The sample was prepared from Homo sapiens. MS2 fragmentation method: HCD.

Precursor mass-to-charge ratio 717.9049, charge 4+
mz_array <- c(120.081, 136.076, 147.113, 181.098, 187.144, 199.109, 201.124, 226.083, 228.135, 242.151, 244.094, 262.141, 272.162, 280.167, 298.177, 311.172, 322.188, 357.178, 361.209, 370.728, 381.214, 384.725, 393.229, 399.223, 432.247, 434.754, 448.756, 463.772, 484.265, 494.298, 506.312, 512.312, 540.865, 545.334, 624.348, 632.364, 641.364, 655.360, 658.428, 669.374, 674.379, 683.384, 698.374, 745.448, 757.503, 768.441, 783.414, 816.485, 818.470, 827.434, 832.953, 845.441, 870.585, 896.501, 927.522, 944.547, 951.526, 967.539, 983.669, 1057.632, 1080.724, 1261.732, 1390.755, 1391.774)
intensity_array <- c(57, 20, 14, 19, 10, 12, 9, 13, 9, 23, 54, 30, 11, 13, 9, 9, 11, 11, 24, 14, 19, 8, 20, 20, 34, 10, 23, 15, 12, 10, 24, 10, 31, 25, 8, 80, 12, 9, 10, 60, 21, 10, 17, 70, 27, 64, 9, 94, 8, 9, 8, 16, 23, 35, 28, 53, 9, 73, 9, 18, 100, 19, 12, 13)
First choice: LAHALYVQAPTVTIEGFLQALSLAVDK (confidence 0.99)
Modifications: none; Calculated mass: 2867.5797 Da; Mass error: +3.8 ppm; Bonds covered: 21 of 26; Source protein: Pachytene checkpoint protein 2 homolog (TRIP13, Q15645); Position in protein: 394-420; Species: Homo sapiens; Neutral mass: 2867.590 Da
Labelled peaks:
120.081  immonium F
136.076  immonium Y
147.113  y1
181.098  internal PT-H2O
199.109  internal PT
201.124  internal TV
228.135  internal VQ
242.151  internal LQ
262.141  y2
272.162  internal ALS
280.167  internal PTV-H2O
298.177  internal PTV
322.188  b3
361.209  y3
384.725  b7²⁺
393.229  b4
399.223  internal PTVT
432.247  y4
448.756  b8²⁺
463.772  y9-H2O²⁺
506.312  b5
512.312  internal PTVTI
545.334  y5
624.348  b12-NH3²⁺
632.364  y6
669.374  b6
674.379  b13-H2O²⁺
683.384  b13²⁺
745.448  y7
768.441  b7
816.485  y8
832.953  b16²⁺
896.501  b8
927.522  y9-NH3
944.547  y9
951.526  y18²⁺
967.539  b9
1057.632  y10
1261.732  y12
1390.755  y13